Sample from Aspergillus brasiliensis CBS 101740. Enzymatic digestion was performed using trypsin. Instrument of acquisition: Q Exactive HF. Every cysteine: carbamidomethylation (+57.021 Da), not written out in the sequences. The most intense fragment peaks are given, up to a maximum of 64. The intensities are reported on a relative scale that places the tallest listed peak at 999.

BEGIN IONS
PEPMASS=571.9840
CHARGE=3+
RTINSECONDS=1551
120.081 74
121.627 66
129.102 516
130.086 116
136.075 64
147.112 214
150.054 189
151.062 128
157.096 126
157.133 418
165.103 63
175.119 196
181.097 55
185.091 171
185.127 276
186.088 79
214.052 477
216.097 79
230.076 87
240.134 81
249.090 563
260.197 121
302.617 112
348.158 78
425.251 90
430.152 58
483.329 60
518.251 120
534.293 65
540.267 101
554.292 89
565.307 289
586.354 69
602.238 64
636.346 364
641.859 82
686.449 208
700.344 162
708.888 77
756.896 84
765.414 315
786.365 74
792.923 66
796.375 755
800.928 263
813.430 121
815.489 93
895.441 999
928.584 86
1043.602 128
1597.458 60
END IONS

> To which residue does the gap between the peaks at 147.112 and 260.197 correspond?
The peaks are 113.085 apart, matching leucine or isoleucine (L/I) with residue mass 113.084.

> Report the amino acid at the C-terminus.
Lysine (K)

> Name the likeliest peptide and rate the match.
LANDEKDLEGKQLLK
Chance of being right: 0.99

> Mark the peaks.
y1-H2O+ at 129.102; y1-NH3+ at 130.086; y1+ at 147.112; a2+ at 157.133; b2+ at 185.127; y2+ at 260.197; y4-H2O+ at 483.329; y10++ at 586.354; y11-H2O++ at 641.859; y6+ at 686.449; y13-NH3++ at 756.896; y13++ at 765.414; b7+ at 786.365; y14++ at 800.928; y7+ at 815.489; y8+ at 928.584; y9+ at 1043.602

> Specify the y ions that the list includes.
y1, y2, y6, y7, y8, y9, y10, y13 and y14.

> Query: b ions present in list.
b2 and b7.